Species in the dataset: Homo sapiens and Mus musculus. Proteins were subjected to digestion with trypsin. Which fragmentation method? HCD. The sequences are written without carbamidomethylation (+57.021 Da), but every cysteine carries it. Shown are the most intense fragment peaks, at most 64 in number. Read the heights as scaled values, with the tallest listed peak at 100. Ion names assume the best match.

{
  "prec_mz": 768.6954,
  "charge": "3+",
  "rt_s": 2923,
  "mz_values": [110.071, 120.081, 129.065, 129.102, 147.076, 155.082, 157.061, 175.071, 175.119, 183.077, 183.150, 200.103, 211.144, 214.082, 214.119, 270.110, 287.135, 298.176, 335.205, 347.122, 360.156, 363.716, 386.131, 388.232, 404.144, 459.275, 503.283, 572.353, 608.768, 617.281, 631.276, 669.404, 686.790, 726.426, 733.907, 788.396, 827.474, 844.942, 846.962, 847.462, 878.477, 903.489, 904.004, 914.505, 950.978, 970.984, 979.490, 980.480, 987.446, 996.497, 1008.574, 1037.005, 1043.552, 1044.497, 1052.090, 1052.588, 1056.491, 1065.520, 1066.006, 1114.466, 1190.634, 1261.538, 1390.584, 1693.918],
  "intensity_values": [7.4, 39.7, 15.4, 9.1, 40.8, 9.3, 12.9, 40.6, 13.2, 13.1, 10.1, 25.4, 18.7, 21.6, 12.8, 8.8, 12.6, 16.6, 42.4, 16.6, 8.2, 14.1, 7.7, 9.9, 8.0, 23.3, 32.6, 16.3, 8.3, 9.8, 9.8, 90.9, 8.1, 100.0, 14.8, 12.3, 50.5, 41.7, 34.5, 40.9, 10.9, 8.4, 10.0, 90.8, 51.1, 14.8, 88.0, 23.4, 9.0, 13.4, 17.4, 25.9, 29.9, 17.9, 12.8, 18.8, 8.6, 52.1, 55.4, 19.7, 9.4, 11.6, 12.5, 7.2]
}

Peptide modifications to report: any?
Nope.

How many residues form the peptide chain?
Its length is 22 residues.

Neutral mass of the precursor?
2303.064 Da, from (m/z − 1.00728) × 3.

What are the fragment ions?
175.119 -> y1 +R; 388.232 -> y3 +NV; 459.275 -> y4 +A; 572.353 -> y5 +L; 669.404 -> y6 +P; 335.205 -> y6++; 726.426 -> y7 +G; 363.716 -> y7++; 827.474 -> y8 +T; 914.505 -> y9 +S; 1043.552 -> y10 +E; 1190.634 -> y11 +F; 788.396 -> y14++ +RDN; 844.942 -> y15++ +L; 950.978 -> y17++ +PD; 979.490 -> y18++ +G; 1037.005 -> y19++ +D; 1065.520 -> y20++ +G; 175.071 -> b2 +SS; 347.122 -> b4 +GD; 404.144 -> b5 +G; 1114.466 -> b11; 1261.538 -> b12 +F; 631.276 -> b12++; 1390.584 -> b13 +E; 970.984 -> y18-NH3++; 157.061 -> b2-H2O; 214.082 -> b3-H2O; 386.131 -> b5-H2O; 686.790 -> b13-H2O++; 1056.491 -> b21-H2O++; 147.076 -> a2; 155.082 -> internal GP; 183.150 -> internal PL-CO; 211.144 -> internal PL; 214.119 -> internal NV; 270.110 -> internal DGP; 120.081 -> immonium F

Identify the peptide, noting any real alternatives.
{"SSGDGPDLRDNFESTGPLANVR": "confident, 99%"}

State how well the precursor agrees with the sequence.
The expected m/z is 768.6999, making the error -5.8 ppm.